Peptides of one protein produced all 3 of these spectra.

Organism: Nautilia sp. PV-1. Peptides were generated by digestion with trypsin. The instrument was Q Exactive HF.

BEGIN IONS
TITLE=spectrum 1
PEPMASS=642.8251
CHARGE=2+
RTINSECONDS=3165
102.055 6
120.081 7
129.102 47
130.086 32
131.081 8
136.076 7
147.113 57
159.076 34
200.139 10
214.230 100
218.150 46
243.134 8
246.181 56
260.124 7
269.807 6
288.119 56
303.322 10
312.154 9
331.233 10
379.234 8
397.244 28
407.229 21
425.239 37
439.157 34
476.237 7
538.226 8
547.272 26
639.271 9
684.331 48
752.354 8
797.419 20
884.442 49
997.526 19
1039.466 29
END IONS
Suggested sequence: TGELSIHADDVK, probability 99%
Peak assignments:
102.055 → immonium E
129.102 → y1-H2O
130.086 → y1-NH3
131.081 → a2
147.113 → y1
159.076 → b2
243.134 → int. EL
246.181 → y2
260.124 → a3
288.119 → b3
439.157 → int. HADD
476.237 → y4
547.272 → y5
684.331 → y6
797.419 → y7
884.442 → y8
997.526 → y9
1039.466 → b10

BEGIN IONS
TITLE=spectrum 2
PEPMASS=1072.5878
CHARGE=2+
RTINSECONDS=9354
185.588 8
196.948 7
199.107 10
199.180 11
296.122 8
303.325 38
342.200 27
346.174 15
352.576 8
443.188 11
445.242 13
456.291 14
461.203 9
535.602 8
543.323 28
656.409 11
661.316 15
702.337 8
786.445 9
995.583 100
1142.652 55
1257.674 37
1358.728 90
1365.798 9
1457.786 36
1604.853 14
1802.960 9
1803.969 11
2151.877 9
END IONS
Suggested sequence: LIDPTFVTDFPIEISPLAR, probability 99%
Peak assignments:
199.107 → int. PT
199.180 → a2
342.200 → b3
346.174 → int. PTF
445.242 → int. PTFV
456.291 → y4
461.203 → int. DPTF
543.323 → y5
656.409 → y6
661.316 → int. PTFVTD
786.445 → b7
995.583 → y9
1142.652 → y10
1257.674 → y11
1358.728 → y12
1457.786 → y13
1604.853 → y14
1802.960 → y16
1803.969 → y16 iso1

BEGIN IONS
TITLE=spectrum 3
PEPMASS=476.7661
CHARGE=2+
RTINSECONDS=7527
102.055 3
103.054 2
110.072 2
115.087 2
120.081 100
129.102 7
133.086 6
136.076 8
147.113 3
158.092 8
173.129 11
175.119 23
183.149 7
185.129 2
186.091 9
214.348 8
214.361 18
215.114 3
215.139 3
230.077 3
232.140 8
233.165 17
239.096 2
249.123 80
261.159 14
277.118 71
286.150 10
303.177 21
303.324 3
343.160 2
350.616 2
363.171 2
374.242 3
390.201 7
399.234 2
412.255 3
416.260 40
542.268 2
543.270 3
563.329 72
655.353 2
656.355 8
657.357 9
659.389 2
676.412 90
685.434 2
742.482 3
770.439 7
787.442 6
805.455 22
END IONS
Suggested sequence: FELFIAGR, probability 99%
Peak assignments:
102.055 → immonium E
120.081 → immonium F
158.092 → y1-NH3
175.119 → y1
185.129 → int. IA
215.114 → y2-NH3
232.140 → y2
233.165 → int. LF-CO
249.123 → a2
261.159 → int. LF
277.118 → b2
286.150 → y3-NH3
303.177 → y3
374.242 → int. LFI
390.201 → b3
399.234 → y4-NH3
416.260 → y4
563.329 → y5
659.389 → y6-NH3
676.412 → y6
787.442 → y7-H2O
805.455 → y7

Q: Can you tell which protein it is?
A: Lysine--tRNA ligase (lysS, B9L9J2, Nautilia profundicola).

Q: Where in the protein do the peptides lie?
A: TGELSIHADDVK (122-133), LIDPTFVTDFPIEISPLAR (372-390), FELFIAGR (402-409).

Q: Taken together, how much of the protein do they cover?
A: Together they cover 39 out of 502 residues (8%).